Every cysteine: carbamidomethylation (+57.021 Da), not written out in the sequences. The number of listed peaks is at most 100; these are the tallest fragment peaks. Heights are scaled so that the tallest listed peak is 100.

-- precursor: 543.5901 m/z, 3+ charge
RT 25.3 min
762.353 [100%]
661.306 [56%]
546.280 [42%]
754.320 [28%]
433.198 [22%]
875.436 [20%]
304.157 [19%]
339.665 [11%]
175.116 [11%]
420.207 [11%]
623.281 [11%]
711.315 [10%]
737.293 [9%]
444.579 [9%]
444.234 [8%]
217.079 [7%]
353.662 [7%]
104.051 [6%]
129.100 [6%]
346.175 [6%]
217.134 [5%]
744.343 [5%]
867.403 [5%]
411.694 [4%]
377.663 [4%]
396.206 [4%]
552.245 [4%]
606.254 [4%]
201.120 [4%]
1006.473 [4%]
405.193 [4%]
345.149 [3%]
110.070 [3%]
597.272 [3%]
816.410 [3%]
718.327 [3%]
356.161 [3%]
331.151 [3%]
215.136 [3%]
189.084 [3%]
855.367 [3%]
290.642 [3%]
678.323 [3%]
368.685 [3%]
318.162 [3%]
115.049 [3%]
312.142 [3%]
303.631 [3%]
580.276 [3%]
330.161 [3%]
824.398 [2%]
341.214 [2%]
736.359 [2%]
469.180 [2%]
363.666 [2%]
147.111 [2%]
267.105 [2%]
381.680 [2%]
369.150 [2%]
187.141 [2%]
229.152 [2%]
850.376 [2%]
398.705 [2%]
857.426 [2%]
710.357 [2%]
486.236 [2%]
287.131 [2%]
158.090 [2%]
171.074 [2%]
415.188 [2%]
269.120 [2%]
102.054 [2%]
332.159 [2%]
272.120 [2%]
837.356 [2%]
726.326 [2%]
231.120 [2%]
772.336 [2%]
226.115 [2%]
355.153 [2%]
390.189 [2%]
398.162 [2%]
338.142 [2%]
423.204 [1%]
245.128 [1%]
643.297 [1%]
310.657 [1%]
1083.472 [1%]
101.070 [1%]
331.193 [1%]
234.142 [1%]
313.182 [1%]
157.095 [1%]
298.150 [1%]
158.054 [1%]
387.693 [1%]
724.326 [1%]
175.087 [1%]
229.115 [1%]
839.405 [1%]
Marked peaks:
| m/z | ion |
|---|---|
| 762.353 | y6 |
| 661.306 | y5 |
| 546.280 | y4 |
| 754.320 | b6 |
| 433.198 | y3 |
| 875.436 | y7 |
| 304.157 | y2 |
| 175.116 | y1 |
| 623.281 | b5 |
| 737.293 | b6-NH3 |
| 217.079 | internal TD |
| 104.051 | M immonium |
| 346.175 | internal MIT |
| 217.134 | internal MI-CO |
| 744.343 | y6-H2O |
| 867.403 | b7 |
| 377.663 | b6++ |
| 552.245 | b4 |
| 606.254 | b5-NH3 |
| 201.120 | internal DL-CO |
| 1006.473 | y8 |
| 405.193 | b3-H2O |
| 110.070 | H immonium |
| 215.136 | internal IT |
| 189.084 | internal TD-CO |
| 312.142 | b5++ |
| 303.631 | b5-NH3++ |
| 330.161 | internal ITD |
| 736.359 | y12++ |
| 469.180 | internal HEAM |
| 267.105 | internal HE |
| 381.680 | y6++ |
| 369.150 | b6-NH3++ |
| 187.141 | internal IT-CO |
| 850.376 | b7-NH3 |
| 857.426 | y7-H2O |
| 287.131 | y2-NH3 |
| 158.090 | y1-NH3 |
| 415.188 | y3-H2O |
| 269.120 | b2-NH3 |
| 102.054 | E immonium |
| 726.326 | a6 |
| 338.142 | internal HEA |
| 423.204 | b3 |
| 245.128 | internal MI |
| 643.297 | y5-H2O |
| 1083.472 | b9 |
| 158.054 | b1 |
| 229.115 | internal DL |
| 839.405 | a7 |
Hits:
#1 (carb)-NKHEAMITDLEER (fairly confident, 90%)
Modifications: carbamylation on the N-terminus
Precursor error: -8.6 ppm
Intensity explained: 74%
Cleavages seen: 11 of 12
Source protein: Myosin-9 (MYH9, P35579)
Location: 1023-1035
Protein's organism: Homo sapiens
Precursor neutral mass: 1627.748 Da
Order taken from the database: K2-H3

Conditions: The specimen is from Homo sapiens. Experimental condition: clinical group: histologically normal; time: adult; material: CD4+ T cells; extract: basic reversed-phase peptide fractionation; method: basic reversed-phase fractionation, LTQ Orbitrap Velos; fraction: 11. Protease used: trypsin. The fragmentation method was HCD.